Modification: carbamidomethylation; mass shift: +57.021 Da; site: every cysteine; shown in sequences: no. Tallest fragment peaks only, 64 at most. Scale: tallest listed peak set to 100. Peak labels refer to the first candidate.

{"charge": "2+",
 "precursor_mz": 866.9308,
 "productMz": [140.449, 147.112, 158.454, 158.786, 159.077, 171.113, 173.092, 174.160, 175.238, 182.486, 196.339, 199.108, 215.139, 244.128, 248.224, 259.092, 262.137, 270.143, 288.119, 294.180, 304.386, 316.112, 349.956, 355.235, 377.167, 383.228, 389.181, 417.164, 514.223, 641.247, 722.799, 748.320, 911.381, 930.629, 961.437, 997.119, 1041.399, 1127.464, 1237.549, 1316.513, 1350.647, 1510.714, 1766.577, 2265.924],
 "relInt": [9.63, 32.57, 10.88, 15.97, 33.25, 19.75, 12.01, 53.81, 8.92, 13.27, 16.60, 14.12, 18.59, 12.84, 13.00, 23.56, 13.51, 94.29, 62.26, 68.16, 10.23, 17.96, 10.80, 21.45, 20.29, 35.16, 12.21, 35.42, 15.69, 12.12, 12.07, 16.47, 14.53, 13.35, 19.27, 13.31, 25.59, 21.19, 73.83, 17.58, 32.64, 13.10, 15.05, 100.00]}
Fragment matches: 147.11 y1, 294.18 y2, 961.44 y8, 1237.55 y10, 1350.65 y11, 199.11 b2, 270.14 b3, 383.23 b4, 171.11 a2, 355.24 a4
Proposed sequence: TPALIFEHVN(deam)NSDFK (confidence 55%) / TPALIFEHVNN(deam)SDFK (confidence 40%)
The site of the modification is ambiguous.
Protein's organism: Caenorhabditis elegans

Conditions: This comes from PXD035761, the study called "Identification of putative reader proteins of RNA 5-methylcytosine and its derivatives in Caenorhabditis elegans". The sample is from Caenorhabditis elegans. RNA pulldown study to find proteins that read 5-methylcytosine (m5C) and its oxidised derivatives (hm5C, hm5Cm, f5C) in C. elegans. Biotinylated RNA baits carrying modified cytosines in single-strand, double-strand and loop contexts were incubated with whole-worm lysates from gravid adults, with beads-only and unmodified-C baits as controls, in biological triplicate. The sample: material: whole worm lysate, RNA bait pulldown; time: gravid adult; medium: NGM plates with E. coli HB101. Proteins were subjected to digestion with trypsin. The spectra were recorded on Q Exactive. Charge deconvolution was applied to those fragments whose charge was readable.